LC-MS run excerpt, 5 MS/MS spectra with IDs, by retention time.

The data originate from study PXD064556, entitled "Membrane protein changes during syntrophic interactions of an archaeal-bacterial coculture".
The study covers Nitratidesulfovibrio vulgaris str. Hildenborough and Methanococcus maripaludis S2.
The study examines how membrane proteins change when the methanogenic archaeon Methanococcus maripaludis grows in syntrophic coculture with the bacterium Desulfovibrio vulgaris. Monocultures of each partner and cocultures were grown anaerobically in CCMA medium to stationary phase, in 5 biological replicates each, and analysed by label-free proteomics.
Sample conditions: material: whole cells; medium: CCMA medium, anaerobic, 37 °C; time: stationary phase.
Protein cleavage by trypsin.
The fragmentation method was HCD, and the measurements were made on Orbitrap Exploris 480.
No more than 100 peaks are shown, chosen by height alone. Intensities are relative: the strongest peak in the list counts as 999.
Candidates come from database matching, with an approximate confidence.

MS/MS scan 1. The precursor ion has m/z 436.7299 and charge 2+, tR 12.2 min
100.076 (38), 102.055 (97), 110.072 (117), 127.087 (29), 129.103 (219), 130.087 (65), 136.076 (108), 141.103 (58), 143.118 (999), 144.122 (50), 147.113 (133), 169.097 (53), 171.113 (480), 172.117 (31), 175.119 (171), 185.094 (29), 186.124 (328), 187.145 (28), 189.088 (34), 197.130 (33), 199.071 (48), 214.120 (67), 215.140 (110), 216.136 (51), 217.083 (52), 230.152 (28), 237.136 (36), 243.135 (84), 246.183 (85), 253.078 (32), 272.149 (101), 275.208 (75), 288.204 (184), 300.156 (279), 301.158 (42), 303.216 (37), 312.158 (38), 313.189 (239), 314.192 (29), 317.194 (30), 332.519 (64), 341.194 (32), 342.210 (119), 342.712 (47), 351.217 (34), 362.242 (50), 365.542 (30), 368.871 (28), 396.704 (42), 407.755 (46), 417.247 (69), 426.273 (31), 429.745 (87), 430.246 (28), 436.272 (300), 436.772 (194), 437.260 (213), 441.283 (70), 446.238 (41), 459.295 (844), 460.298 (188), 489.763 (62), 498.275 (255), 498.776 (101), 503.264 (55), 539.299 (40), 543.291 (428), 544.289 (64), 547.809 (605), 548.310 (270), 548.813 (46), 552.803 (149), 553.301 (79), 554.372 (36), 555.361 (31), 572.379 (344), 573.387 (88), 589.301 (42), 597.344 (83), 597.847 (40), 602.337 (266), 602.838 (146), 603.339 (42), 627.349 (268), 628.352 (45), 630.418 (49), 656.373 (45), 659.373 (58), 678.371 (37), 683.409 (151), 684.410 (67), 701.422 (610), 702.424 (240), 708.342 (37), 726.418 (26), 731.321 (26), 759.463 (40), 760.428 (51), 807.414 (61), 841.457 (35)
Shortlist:
  DTLPEAAR (highly likely, 90%)
Monoisotopic mass: 871.4399 Da
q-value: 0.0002
Species: Nitratidesulfovibrio vulgaris
Fragment ions: E immonium (102.06), y1 (175.12), a2 (189.09), b2-H2O (199.07), b2 (217.08), y5++ (272.15), b3-H2O (312.16), y3 (317.19), y4 (446.24), y5 (543.29), y5 13C (544.29), y6 (656.37)
Another precursor seems to contribute: GLELPSKK/2 at m/z 436.27, with y1 (147.11), b2 (171.11), y2 (275.21), b3 (300.16), y3 (362.24), y4 (459.30), y5 (572.38), y6 (701.42)

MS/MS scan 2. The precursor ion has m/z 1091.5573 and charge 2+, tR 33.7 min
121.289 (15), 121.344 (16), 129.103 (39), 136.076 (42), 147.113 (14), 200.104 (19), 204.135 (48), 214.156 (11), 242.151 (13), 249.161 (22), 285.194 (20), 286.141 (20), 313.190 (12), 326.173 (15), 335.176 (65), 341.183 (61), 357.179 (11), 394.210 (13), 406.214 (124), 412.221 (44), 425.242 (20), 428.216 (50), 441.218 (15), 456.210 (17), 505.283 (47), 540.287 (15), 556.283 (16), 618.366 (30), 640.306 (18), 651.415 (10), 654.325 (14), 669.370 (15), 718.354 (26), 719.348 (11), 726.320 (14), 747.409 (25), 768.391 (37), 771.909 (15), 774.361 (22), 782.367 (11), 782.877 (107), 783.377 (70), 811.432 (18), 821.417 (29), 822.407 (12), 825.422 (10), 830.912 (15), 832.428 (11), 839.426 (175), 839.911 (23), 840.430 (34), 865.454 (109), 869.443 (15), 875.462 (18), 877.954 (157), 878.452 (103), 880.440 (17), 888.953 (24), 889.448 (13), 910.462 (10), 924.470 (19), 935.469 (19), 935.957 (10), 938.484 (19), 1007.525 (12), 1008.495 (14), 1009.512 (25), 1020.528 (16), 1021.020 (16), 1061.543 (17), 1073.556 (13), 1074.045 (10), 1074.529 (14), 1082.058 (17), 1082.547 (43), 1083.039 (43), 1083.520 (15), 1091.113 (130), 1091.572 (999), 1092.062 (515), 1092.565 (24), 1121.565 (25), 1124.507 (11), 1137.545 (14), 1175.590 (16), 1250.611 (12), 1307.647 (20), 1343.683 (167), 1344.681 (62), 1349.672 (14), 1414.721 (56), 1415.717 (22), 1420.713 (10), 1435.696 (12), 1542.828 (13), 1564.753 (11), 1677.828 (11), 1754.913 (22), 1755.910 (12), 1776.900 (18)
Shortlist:
  AAGLDPDKAPANWQELVAMGK (almost certain, 99%)
Monoisotopic mass: 2181.0888 Da
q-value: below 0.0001
Species: Nitratidesulfovibrio vulgaris
Fragment ions: y1-H2O (129.10), y1 (147.11), b3 (200.10), y2 (204.14), internal-AGL (242.15), a4 (285.19), internal-GLD (286.14), b4 (313.19), internal-LDP (326.17), y3 (335.18), internal-PDK (341.18), internal-AGLD (357.18), y4 (406.21), internal-PDKA (412.22), b5 (428.22), internal-DPDK (456.21), y5 (505.28), y6 (618.37), b13++ (654.33), b14++ (718.35), internal-PANWQE (726.32), y7 (747.41), b8 (768.39), y14++ (771.91), b15-NH3++ (774.36), b15++ (782.88), b15++ 13C (783.38), a9 (811.43), b9-H2O (821.42), b9-NH3 (822.41), b16-NH3++ (830.91), b9 (839.43), b9 13C (840.43), y16-NH3++ (869.44), y8 (875.46), y16++ (877.95), y16++ 13C (878.45), b17-NH3++ (880.44), b17++ (888.95), b17++ 13C (889.45), b18++ (924.47), y17++ (935.47), b11 (1007.53), y19++ (1020.53), y9 (1061.54), precursor-H2O++ (1082.55), b12 (1121.57), y10 (1175.59), b13 (1307.65), y12 (1343.68), y12 13C (1344.68), y13 (1414.72), y13 13C (1415.72), b14 (1435.70), y14 (1542.83), b15 (1564.75), b16 (1677.83), y16 (1754.91), y16 13C (1755.91), b17 (1776.90)

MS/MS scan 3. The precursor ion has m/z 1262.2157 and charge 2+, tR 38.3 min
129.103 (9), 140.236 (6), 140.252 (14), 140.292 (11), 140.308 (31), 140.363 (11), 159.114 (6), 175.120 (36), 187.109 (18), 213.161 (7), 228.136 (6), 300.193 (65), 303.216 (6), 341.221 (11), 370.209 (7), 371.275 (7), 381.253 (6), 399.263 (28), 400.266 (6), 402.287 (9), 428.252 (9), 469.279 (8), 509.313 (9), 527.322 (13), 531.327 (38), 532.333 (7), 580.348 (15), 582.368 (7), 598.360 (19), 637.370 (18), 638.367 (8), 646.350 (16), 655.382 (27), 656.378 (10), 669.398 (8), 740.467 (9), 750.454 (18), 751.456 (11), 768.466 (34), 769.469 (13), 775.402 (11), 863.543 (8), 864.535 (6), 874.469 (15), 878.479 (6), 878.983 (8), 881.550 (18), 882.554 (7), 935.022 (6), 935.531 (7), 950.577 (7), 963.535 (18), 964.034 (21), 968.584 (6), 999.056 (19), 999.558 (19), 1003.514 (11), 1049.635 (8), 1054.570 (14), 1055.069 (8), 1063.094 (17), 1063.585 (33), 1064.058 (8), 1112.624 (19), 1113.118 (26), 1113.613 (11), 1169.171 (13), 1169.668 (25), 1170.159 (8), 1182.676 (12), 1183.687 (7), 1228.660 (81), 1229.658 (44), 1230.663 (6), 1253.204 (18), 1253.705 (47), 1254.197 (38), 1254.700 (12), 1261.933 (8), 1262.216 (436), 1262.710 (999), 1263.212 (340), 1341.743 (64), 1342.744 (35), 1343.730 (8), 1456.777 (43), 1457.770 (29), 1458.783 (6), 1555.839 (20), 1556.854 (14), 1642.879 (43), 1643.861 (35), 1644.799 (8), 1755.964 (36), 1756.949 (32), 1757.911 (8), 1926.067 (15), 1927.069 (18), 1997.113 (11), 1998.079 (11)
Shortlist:
  SVLVQAGILSVDLPKEVEDEVKR (almost certain, 99%)
Monoisotopic mass: 2522.3956 Da
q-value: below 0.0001
Species: Nitratidesulfovibrio vulgaris
Fragment ions: a2 (159.11), y1 (175.12), b2 (187.11), internal-VL (213.16), internal-VQ (228.14), b3 (300.19), y2 (303.22), internal-LVQ (341.22), internal-QAGI (370.21), b4-H2O (381.25), b4 (399.26), b4 13C (400.27), y3 (402.29), b5-H2O (509.31), b5 (527.32), y4 (531.33), y4 13C (532.33), b6-H2O (580.35), b6 (598.36), b7-H2O (637.37), y5 (646.35), b7 (655.38), a8 (740.47), b8-H2O (750.45), b8-H2O 13C (751.46), b8 (768.47), b8 13C (769.47), y6 (775.40), b9-H2O (863.54), b9-NH3 (864.54), y7 (874.47), y15++ (878.48), y15++ 13C (878.98), b9 (881.55), b9 13C (882.55), y16++ (935.02), y16++ 13C (935.53), b10-H2O (950.58), y17++ (963.54), y17++ 13C (964.03), b10 (968.58), y18++ (999.06), y18++ 13C (999.56), y8 (1003.51), b11-H2O (1049.64), y19-NH3++ (1054.57), y19-NH3++ 13C (1055.07), y19++ (1063.09), y20++ (1112.62), y20++ 13C (1113.12), y20++ 13C2 (1113.61), y21++ (1169.17), y21++ 13C (1169.67), b12 (1182.68), b12 13C (1183.69), y10 (1228.66), y10 13C (1229.66), y10 13C2 (1230.66), precursor-H2O++ (1253.20), precursor-NH3++ (1253.71), precursor-NH3++ 13C (1254.20), precursor-NH3++ 13C2 (1254.70), precursor++ (1262.22), precursor++ 13C (1262.71), precursor++ 13C2 (1263.21), y11 (1341.74), y11 13C (1342.74), y12 (1456.78), y12 13C (1457.77), y12 13C2 (1458.78), y13 (1555.84), y13 13C (1556.85), y14 (1642.88), y15 (1755.96), y17 (1926.07), y17 13C (1927.07), y18 (1997.11)

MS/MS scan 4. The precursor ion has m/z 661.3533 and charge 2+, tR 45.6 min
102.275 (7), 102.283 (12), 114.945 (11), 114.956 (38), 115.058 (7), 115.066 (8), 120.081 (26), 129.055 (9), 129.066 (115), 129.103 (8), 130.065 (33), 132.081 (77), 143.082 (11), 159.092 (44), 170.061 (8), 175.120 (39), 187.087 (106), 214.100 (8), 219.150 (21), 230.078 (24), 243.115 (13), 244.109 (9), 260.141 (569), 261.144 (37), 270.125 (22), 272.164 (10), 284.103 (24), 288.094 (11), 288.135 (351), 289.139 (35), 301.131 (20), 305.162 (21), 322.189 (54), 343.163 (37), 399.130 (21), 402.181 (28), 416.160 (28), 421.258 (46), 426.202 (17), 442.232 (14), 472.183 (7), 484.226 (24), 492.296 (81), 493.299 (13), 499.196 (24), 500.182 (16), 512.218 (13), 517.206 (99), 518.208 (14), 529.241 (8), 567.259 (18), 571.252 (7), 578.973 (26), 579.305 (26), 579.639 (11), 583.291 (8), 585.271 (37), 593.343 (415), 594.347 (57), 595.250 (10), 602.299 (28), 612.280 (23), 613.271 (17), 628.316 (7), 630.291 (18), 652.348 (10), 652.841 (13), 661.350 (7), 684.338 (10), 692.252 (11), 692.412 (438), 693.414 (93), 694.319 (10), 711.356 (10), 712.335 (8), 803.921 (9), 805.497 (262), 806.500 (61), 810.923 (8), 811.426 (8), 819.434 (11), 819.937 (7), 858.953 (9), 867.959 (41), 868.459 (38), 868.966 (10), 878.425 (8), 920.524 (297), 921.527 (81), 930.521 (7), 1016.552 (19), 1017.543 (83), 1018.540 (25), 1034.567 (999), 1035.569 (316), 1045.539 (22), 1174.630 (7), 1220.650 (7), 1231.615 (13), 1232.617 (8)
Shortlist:
  TWNDLVTAVFR (almost certain, 99%)
Monoisotopic mass: 1320.6826 Da
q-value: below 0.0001
Species: Nitratidesulfovibrio vulgaris
Fragment ions: F immonium (120.08), W immonium (159.09), y1 (175.12), internal-ND (230.08), a2 (260.14), a2 13C (261.14), b2-H2O (270.13), internal-VTA (272.16), b2 (288.14), b2 13C (289.14), internal-WN (301.13), y2-NH3 (305.16), y2 (322.19), internal-NDL (343.16), b3 (402.18), internal-WND (416.16), y3 (421.26), internal-NDLV (442.23), y4 (492.30), y4 13C (493.30), b4-H2O (499.20), b4-NH3 (500.18), b4 (517.21), b4 13C (518.21), internal-WNDL (529.24), y5 (593.34), y5 13C (594.35), a5 (602.30), b5-H2O (612.28), b5 (630.29), precursor-H2O++ (652.35), precursor-NH3++ (652.84), precursor++ (661.35), y6 (692.41), y6 13C (693.41), b6-H2O (711.36), b6-NH3 (712.34), y7 (805.50), y7 13C (806.50), y8 (920.52), y8 13C (921.53), y9-H2O (1016.55), y9-NH3 (1017.54), y9-NH3 13C (1018.54), y9 (1034.57), y9 13C (1035.57), y10 (1220.65)

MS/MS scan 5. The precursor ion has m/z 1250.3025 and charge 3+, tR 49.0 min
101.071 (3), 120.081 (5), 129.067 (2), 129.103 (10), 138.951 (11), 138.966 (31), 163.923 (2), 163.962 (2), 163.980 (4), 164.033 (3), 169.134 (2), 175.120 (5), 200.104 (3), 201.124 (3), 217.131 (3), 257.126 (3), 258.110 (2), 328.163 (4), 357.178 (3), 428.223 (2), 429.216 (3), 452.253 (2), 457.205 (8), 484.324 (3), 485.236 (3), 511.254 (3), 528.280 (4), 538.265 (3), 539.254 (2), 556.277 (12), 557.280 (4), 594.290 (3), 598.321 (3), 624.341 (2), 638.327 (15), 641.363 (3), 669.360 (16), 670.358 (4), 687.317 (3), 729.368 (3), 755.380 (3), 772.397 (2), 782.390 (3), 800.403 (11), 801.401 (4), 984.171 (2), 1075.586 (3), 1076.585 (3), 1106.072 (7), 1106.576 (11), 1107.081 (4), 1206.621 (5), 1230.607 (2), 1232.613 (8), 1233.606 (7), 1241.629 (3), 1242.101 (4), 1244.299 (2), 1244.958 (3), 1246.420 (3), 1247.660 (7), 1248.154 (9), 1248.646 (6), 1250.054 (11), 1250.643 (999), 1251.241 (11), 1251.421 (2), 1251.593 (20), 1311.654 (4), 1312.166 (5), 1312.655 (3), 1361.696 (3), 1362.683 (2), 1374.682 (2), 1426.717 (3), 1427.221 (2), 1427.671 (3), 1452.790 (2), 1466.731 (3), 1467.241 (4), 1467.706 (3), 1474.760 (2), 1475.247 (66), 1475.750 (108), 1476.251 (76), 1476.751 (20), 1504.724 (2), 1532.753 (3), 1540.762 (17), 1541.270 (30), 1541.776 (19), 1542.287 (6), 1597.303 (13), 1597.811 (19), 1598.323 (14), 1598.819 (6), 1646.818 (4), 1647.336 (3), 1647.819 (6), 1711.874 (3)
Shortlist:
  AGAQEVLMPMVQPADLWQETGRWEFYGKELLR (highly likely, 90%)
Monoisotopic mass: 3747.8542 Da
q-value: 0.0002
Species: Nitratidesulfovibrio vulgaris
Fragment ions: a2 (101.07), F immonium (120.08), b2 (129.07), y1 (175.12), b3 (200.10), internal-GAQ (257.13), internal-QE (258.11), b4 (328.16), internal-QEV (357.18), b5 (457.21), a6 (528.28), b6-H2O (538.27), b6-NH3 (539.25), b6 (556.28), b6 13C (557.28), a7 (641.36), b7 (669.36), b7 13C (670.36), b8-H2O (782.39), b8 (800.40), b8 13C (801.40), y17++ (1106.07), y17++ 13C (1106.58), y17++ 13C2 (1107.08), precursor-H2O+++ (1244.30), y21++ (1311.65), y21++ 13C (1312.17), y23++ (1426.72), y23++ 13C (1427.22), b25-NH3++ (1427.67), y24-NH3++ (1466.73), y24-NH3++ 13C (1467.24), y24++ (1475.25), y24++ 13C (1475.75), y24++ 13C2 (1476.25), y24++ 13C3 (1476.75), y25++ (1540.76), y25++ 13C (1541.27), y25++ 13C2 (1541.78), y25++ 13C3 (1542.29), y26++ (1597.30), y26++ 13C (1597.81), y26++ 13C2 (1598.32), y26++ 13C3 (1598.82), y27++ (1646.82)